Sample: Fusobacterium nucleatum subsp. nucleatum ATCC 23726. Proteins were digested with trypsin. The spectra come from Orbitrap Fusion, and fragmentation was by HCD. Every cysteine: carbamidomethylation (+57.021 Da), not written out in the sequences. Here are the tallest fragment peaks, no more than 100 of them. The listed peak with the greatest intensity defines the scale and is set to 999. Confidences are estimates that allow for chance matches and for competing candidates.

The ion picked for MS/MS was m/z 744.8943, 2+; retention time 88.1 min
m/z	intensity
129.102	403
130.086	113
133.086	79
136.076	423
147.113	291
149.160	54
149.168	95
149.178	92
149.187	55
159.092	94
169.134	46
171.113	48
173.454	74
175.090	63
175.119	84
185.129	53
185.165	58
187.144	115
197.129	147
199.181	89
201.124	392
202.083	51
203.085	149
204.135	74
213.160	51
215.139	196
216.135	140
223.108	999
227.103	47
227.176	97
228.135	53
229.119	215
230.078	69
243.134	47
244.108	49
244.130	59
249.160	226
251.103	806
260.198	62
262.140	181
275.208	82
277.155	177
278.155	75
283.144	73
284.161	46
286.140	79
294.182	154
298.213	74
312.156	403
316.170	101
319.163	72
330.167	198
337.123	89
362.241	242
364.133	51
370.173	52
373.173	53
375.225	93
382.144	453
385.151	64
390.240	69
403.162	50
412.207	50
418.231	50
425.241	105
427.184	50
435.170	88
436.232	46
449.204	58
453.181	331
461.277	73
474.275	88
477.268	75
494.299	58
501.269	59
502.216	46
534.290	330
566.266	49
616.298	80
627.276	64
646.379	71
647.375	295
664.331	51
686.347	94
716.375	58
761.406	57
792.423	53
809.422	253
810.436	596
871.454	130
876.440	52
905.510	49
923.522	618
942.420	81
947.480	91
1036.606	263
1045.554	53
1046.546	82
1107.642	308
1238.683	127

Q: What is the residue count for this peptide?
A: Its length is 13 residues.

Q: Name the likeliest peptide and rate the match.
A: SYMAIIYLGDSKK
Reliability: confident

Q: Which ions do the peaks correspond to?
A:
a2	223.108
b2	251.103
y8	923.522
y7	810.436
b3	382.144
Y immonium	136.076
y1-18	129.102
b4	453.181
y5	534.290
y10	1107.642
y6	647.375
y1	147.113
y9	1036.606
y3	362.241
internal-IY-28	249.160
internal-IY	277.155
internal-MA	203.085
internal-SK	216.135
y11	1238.683
y1-17	130.086
internal-MAI	316.170
internal-II	227.176
internal-II-28	199.181
b4-18	435.170
y2	275.208
internal-LGD	286.140
y4	477.268
internal-AII	298.213
internal-AIIY	461.277
internal-IIY	390.240
internal-MA-28	175.090
internal-YLGD	449.204
y7-18	792.423
internal-AI	185.129
internal-LGDS	373.173
b3-18	364.133
b5	566.266
y8-18	905.510
internal-LG	171.113

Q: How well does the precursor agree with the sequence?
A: With a calculated m/z of 744.8920, the error comes to +3.1 ppm.

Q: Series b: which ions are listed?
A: b2, b3, b4 and b5.